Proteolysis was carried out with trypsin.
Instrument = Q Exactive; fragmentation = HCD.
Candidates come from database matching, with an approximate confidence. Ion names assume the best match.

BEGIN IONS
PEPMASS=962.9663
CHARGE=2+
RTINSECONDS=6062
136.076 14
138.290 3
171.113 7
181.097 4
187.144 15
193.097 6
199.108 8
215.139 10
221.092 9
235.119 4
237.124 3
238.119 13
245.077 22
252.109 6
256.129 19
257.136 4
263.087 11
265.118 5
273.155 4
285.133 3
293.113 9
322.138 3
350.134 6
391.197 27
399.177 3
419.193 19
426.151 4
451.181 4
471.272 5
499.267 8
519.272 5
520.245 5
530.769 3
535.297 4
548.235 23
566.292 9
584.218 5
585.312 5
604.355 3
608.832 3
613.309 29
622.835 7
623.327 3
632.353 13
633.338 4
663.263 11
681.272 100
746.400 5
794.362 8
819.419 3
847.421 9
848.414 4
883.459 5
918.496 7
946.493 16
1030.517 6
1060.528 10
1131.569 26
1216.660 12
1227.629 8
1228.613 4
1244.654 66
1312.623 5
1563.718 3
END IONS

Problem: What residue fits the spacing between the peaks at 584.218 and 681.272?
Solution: The two peaks differ by 97.054; this matches proline (P), residue mass 97.053.

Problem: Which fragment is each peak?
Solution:
ion	m/z
y6+	681.272
b11+	1244.654
b5+	613.309
b10+	1131.569
int(PTGYE)	548.235
y2-H2O+	245.077
int(PTGY)	419.193
int(PTG)	256.129
b8+	946.493
a2+	187.144
imm Y	136.076
int(PTG-H2O)	238.119
int(PHVNAL)	632.353
a11+	1216.660
y6-H2O+	663.263
y2+	263.087
b2+	215.139
b9+	1060.528
b10++	566.292
int(YE)	293.113
b7+	847.421
int(GY)	221.092
int(PT)	199.108
y7+	794.362
b4+	499.267
b11-NH3+	1227.629
a8+	918.496
b11++	622.835
int(PT-CO)	171.113
int(GY-CO)	193.097
int(HN)	252.109
int(GYE)	350.134
y12+	1312.623
a4+	471.272
a5+	585.312
y5+	584.218
int(YE-CO)	265.118
int(TGYE)	451.181
y3+	426.151
int(PH)	235.119
int(PT-H2O)	181.097
int(FH)	285.133
b9++	530.769
y14+	1563.718
int(TGY)	322.138
int(FHN)	399.177

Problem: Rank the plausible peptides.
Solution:
- TLFHNPHVNALPTGYED: 99%

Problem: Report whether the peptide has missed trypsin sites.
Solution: None present.

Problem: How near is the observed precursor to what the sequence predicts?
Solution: m/z (calc) = 962.9630; error = +3.4 ppm.